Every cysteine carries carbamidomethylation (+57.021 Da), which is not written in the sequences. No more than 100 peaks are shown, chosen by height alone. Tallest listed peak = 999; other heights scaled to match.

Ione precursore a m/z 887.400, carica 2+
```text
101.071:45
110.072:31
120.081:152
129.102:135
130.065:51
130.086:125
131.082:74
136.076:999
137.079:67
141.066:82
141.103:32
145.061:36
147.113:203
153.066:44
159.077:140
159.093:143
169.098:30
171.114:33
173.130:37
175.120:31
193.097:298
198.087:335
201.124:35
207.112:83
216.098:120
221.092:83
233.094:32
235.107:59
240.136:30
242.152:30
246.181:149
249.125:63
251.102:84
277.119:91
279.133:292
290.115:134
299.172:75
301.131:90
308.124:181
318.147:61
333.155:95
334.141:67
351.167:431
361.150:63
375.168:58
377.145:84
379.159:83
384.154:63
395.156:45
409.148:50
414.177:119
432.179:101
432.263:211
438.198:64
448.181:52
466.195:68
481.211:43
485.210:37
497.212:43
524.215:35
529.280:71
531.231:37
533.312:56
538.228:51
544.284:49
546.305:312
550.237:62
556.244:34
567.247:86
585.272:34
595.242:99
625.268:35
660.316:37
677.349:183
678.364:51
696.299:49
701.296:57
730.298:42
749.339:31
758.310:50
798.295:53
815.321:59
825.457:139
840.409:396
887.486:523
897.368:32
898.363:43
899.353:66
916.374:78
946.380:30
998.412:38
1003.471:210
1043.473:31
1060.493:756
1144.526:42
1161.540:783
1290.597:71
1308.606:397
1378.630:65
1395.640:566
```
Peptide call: no confident match
Measured neutral mass: 1772.785 Da

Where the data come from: Organism of origin: Mus musculus. Conditions of this sample: material: testis; genotype: wild type; treatment: anti-DNALI1 immunoprecipitation; extract: anti-DNALI1 immunoprecipitate; method: Orbitrap Fusion HCD DDA. The proteins had been digested by trypsin. Note that fragments of known charge are reported as if singly charged.